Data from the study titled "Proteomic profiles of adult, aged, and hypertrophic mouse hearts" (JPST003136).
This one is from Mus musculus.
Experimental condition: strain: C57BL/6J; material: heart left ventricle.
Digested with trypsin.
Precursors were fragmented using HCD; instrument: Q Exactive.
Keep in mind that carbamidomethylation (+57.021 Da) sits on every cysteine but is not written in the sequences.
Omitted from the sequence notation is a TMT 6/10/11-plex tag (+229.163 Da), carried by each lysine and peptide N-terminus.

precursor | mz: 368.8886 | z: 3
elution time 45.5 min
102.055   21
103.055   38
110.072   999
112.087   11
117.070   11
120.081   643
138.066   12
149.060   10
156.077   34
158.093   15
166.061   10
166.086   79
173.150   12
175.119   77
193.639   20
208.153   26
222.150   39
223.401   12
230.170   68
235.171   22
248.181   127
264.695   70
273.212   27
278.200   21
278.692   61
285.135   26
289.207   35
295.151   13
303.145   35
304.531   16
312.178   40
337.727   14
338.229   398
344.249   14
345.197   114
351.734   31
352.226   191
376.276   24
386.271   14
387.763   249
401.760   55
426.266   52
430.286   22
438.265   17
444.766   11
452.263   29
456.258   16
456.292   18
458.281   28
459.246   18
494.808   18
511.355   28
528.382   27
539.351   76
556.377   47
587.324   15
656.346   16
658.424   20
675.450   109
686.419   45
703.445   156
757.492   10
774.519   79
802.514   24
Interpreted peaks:
y1 +F	166.086
y2 +H	303.145
b1 +R	386.271
b1^2	193.639
b2^2 +G	222.150
b3 +L	556.377
b3^2	278.692
b4 +F	703.445
b4^2	352.226
b5 +V	802.514
b5^2	401.760
y2-H2O	285.135
b2-NH3	426.266
b3-NH3	539.351
b4-NH3	686.419
a3	528.382
a4	675.450
a5	774.519
Imm-H	110.072
Imm-R-NH3	112.087
Imm-F	120.081
cleaved tag	230.170
Best hit: RGLFVHF (high)
PTMs: only the fixed ones; Chemical formula: C51[13C]4H82N13[15N]O10; Calculated monoisotopic mass: 1103.6443 Da; Precursor error: -0.3 ppm; Matched intensity: 62%; Bond coverage: 6 of 6; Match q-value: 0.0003; From protein: Amine oxidase [flavin-containing] B (Maob, Q8BW75); Observed mass: 1103.644 Da; Residues the ladder does not order: none